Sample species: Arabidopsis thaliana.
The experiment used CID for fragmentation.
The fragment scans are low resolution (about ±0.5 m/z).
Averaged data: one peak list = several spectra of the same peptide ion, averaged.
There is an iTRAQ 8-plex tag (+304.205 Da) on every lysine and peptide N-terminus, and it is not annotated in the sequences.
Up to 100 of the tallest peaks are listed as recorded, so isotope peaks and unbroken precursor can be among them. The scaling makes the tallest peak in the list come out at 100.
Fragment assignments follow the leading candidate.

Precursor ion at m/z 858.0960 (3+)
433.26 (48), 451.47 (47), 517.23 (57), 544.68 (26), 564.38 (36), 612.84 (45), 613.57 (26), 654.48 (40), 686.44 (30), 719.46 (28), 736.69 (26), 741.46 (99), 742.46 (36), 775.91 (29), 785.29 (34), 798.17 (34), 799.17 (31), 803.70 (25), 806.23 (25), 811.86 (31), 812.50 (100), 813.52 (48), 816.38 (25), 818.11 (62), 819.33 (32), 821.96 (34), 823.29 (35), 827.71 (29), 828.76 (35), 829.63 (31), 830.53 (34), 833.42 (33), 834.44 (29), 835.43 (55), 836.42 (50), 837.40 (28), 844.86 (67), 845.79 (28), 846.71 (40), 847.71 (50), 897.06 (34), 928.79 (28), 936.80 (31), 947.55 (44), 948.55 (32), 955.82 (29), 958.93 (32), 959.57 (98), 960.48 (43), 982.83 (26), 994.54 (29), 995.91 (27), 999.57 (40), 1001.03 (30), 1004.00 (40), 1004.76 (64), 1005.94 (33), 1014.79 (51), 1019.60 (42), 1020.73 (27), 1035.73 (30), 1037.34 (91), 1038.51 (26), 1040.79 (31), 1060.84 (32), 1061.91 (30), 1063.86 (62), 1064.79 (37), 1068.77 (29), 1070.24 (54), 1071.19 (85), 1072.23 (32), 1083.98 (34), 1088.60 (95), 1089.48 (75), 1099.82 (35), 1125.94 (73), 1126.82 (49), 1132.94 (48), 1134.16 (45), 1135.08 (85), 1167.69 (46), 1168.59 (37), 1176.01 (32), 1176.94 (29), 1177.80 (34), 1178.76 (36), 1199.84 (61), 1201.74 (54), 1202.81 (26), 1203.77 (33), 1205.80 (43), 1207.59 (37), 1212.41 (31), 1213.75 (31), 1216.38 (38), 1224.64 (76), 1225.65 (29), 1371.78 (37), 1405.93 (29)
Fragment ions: y5+ = 517.23, y6+ +H = 654.48, y7+ +S = 741.46, y8+ +A = 812.50, y9+ +F = 959.57, y10+ +E = 1088.60, y10++ = 544.68, y11+ +I = 1201.74, y13+ +GF = 1405.93, y14++ +Y = 785.29, b1+ +Q = 433.26, b4+ +TGQ = 719.46, b6+ +VE = 947.55, b7+ +G = 1004.76, b8+ +Y = 1167.69, b9+ +G = 1224.64, b10+ +F = 1371.78, b10++ = 686.44, b18++ = 1099.82, b19++ +A = 1135.08, b20++ +E = 1199.84, y14-H2O++ = 775.91, y7+ 13C = 742.46, b6+ 13C = 948.55, y9+ 13C = 960.48, b7+ 13C = 1005.94, y10+ 13C = 1089.48, b8+ 13C = 1168.59, y11+ 13C = 1202.81, b9+ 13C = 1225.65
Top hit: QTGQVEGYGFIEFASHAAAER (secure)
Matched intensity: 36% | Protein: Polyadenylate-binding protein RBP45B (RBP45B, Q9SAB3) | Position in protein: 98-118 | Species: Arabidopsis thaliana | Stretches of unproven order: T2-Q4, V5-E6